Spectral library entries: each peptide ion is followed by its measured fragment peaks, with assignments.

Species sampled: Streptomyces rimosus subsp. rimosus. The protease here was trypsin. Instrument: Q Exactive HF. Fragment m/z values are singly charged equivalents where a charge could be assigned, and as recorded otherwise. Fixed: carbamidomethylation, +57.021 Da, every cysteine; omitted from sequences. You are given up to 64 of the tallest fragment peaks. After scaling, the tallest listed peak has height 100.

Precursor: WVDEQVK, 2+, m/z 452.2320
886.4340 / 28
717.3774 / 73 = y6
713.4315 / 9
702.4265 / 11
658.3522 / 25
643.2394 / 11
641.3401 / 20
634.3102 / 15
618.3104 / 100 = y5
613.3453 / 9
558.3402 / 9
532.3202 / 9
531.3083 / 8
517.3112 / 18
505.2728 / 9
503.2837 / 24 = y4
485.2694 / 12 = y4-H2O
473.2507 / 11
472.2049 / 22 = int(VDEQ)
456.2923 / 10
434.2120 / 20
424.2323 / 10
373.1359 / 30 = int(DEQ)
370.1937 / 8
357.2148 / 10 = y3-NH3
350.2198 / 10
314.1695 / 9
272.1724 / 27
269.1291 / 15
260.1970 / 10
258.1613 / 60 = a2
253.0939 / 14
246.1800 / 18 = y2
241.1342 / 48
237.1354 / 25
234.1453 / 9
218.1514 / 11
217.1371 / 16
215.1387 / 8
213.1402 / 14
201.0875 / 18
197.1291 / 26
195.0895 / 10
187.0858 / 14
186.1279 / 15
175.1196 / 57
173.0925 / 26
171.1119 / 8
170.0605 / 97
169.1340 / 27
160.0760 / 11
159.0921 / 93 = Imm-W
158.0929 / 10
155.0822 / 10
147.1133 / 57 = y1
136.0762 / 21
132.0813 / 34
130.0868 / 30 = y1-NH3
130.0655 / 20
129.1028 / 58 = y1-H2O
120.0815 / 15
110.0720 / 74
102.0557 / 24 = Imm-E
101.0717 / 32 = Imm-Q
Match probability: 99%

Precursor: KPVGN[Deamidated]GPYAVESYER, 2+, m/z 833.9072
1666.8282 / 100
1648.8032 / 26
1538.7197 / 16 = y14
1520.7158 / 3 = y14-H2O
1441.6616 / 9 = y13
1409.6960 / 14
1342.5981 / 22 = y12
1285.5699 / 6 = y11
1267.5649 / 2 = y11-H2O
1239.5684 / 1
1170.5472 / 50 = y10
1152.5211 / 5
1141.4822 / 2
1140.5117 / 1
1113.5312 / 8 = y9
1088.5065 / 2
1026.4635 / 1
1017.4629 / 2
853.4082 / 3 = y7
816.3931 / 4
815.4323 / 2
782.3682 / 4 = y6
749.3525 / 2
683.3064 / 3 = y5
656.8274 / 1
648.3062 / 1
554.2568 / 4 = y4
533.2679 / 2
497.2737 / 21 = b5
488.2510 / 2
480.2482 / 1 = b5-NH3
479.2619 / 4 = b5-H2O
416.1812 / 2
400.2593 / 2
382.2466 / 4 = b4
369.1789 / 7 = int(PVGN[Deamidated])
343.1617 / 1
325.2228 / 3 = b3
317.1945 / 1
307.2141 / 9 = b3-H2O
290.1891 / 2
288.2041 / 1
287.1359 / 1 = y2-NH3
269.1253 / 2
254.1506 / 2 = int(PVG)
244.1667 / 2
244.0939 / 3
233.0962 / 1
226.1562 / 6 = b2
209.1293 / 2 = b2-NH3
197.1297 / 4 = int(PV)
191.0923 / 3
175.1197 / 13 = y1
169.1342 / 7 = int(PV-CO)
158.0930 / 1 = y1-NH3
136.0757 / 2 = Imm-Y
129.1026 / 6
Match probability: 99%

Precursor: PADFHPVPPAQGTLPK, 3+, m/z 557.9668
908.5237 / 100 = y9
901.4567 / 5
890.5167 / 3 = y9-H2O
886.5136 / 5
871.4685 / 4
815.4813 / 3
811.4697 / 36 = y8
786.4488 / 2
780.4263 / 3
765.3895 / 10
764.3737 / 20 = b7
736.3793 / 47 = a7
714.4165 / 9 = y7
687.4196 / 2
667.3112 / 3
666.3832 / 6
665.3602 / 16
665.3060 / 9 = b6
647.3534 / 10
644.3609 / 3
643.3819 / 3 = y6
639.3263 / 7
637.3776 / 10
621.3326 / 3
618.3226 / 2
568.2505 / 51 = b5
552.2798 / 8 = int(PPAQGT)
550.3073 / 4
547.2954 / 4
540.2568 / 31 = a5
534.2681 / 5
515.3224 / 4 = y5
471.1999 / 6 = int(ADFH)
443.2047 / 3
431.1924 / 8 = b4
403.1981 / 6 = a4
400.1634 / 5 = int(DFH)
394.2090 / 6 = int(PPAQ)
334.1879 / 2 = int(HPV)
316.1772 / 3
297.1564 / 3 = int(PAQ)
284.6302 / 10 = b5^2
284.1249 / 7 = b3
266.1516 / 5 = int(PPA)
244.1663 / 27 = y2
235.1206 / 4 = int(HP)
228.1347 / 3
226.1554 / 8 = y2-H2O
215.1390 / 2 = int(TL)
212.1391 / 3
200.1399 / 6
197.1294 / 4 = int(PV)
190.0979 / 3
175.1196 / 8
169.1340 / 16 = int(PV-CO)
169.0978 / 6 = b2
162.1031 / 4
147.1132 / 7 = y1
143.1183 / 2
141.1026 / 9 = a2
136.0762 / 2
130.0870 / 3 = y1-NH3
129.1028 / 9 = y1-H2O
120.0812 / 2 = Imm-F
Match probability: 99%

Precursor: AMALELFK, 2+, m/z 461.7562
720.4303 / 38 = y6
696.4036 / 30
649.3948 / 12 = y5
639.3573 / 4
597.3400 / 6
536.3085 / 8 = y4
518.2999 / 3 = y4-H2O
500.2860 / 21
483.2581 / 4
443.2136 / 5
427.2578 / 6 = int(ALEL)
425.2647 / 3
407.2668 / 10 = y3
356.2197 / 4 = int(LEL)
347.2073 / 4
347.1696 / 6
314.1715 / 27 = int(ALE)
304.1310 / 4
294.1821 / 26 = y2
275.1691 / 5
274.1878 / 3
274.1235 / 5 = b3
243.1344 / 10
227.1034 / 14
217.1343 / 5
215.1395 / 4
213.1597 / 4
212.1655 / 8
203.0856 / 29 = b2
201.1237 / 5
199.1809 / 4
199.1082 / 24
197.1290 / 9
191.0943 / 3
185.1652 / 4
185.1290 / 19
175.1194 / 25
175.0905 / 71 = a2
171.1136 / 4
169.1340 / 13
159.0925 / 5
158.0927 / 5
157.1339 / 11
155.0820 / 7
147.1133 / 23 = y1
143.1185 / 5
136.0762 / 17
130.0866 / 8 = y1-NH3
129.1027 / 22 = y1-H2O
127.0871 / 100
125.0717 / 4
120.0814 / 35 = Imm-F
115.0872 / 6
112.0877 / 4
110.0720 / 30
104.0535 / 18 = Imm-M
102.0557 / 7 = Imm-E
101.0718 / 5
86.0973 / 90 = Imm-L/I
84.0816 / 15 = Imm-K-NH3
84.0452 / 8 = Imm-E-H2O
74.0610 / 7
72.0817 / 48
70.0661 / 90
Match probability: 99%